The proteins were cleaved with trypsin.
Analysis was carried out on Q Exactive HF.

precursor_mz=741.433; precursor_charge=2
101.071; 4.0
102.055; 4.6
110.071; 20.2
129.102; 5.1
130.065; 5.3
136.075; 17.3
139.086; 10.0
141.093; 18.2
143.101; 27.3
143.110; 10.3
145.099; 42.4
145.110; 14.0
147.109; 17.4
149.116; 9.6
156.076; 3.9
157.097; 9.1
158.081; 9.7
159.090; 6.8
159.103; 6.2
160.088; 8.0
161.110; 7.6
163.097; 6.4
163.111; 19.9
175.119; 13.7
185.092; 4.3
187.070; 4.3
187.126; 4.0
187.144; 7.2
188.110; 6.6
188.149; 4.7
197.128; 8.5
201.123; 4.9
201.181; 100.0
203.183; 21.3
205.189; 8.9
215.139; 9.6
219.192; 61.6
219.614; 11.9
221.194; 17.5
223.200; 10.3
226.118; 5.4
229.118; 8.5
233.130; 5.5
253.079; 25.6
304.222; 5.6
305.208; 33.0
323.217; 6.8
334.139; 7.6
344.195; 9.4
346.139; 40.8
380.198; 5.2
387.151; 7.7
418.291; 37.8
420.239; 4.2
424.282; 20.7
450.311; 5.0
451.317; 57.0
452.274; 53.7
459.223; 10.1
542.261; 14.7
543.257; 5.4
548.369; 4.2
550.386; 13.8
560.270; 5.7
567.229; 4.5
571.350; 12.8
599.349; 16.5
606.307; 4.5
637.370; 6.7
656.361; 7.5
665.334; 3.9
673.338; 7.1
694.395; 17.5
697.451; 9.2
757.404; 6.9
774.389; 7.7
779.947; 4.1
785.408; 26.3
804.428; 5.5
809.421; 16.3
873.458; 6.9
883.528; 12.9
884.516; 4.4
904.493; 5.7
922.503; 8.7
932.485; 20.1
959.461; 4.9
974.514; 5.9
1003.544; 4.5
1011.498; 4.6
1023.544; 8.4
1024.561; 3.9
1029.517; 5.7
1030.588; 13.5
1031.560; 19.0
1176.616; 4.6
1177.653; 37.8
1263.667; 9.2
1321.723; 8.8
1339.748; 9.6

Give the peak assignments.
* 451.317 = y1 +K[+304.2054]
* 550.386 = y2 +V
* 697.451 = y3 +F
* 883.528 = y5 +GE
* 1030.588 = y6 +F
* 452.274 = b1 +[+304.2054]-F
* 599.349 = b2 +F
* 656.361 = b3 +G
* 785.408 = b4 +E
* 932.485 = b5 +F
* 1031.560 = b6 +V
* 424.282 = a1
* 571.350 = a2
* 334.139 = internal FGE
* 102.055 = imm(E)

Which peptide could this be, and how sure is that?
[+304.2054]-FFGEFVK[+304.2054] - 99%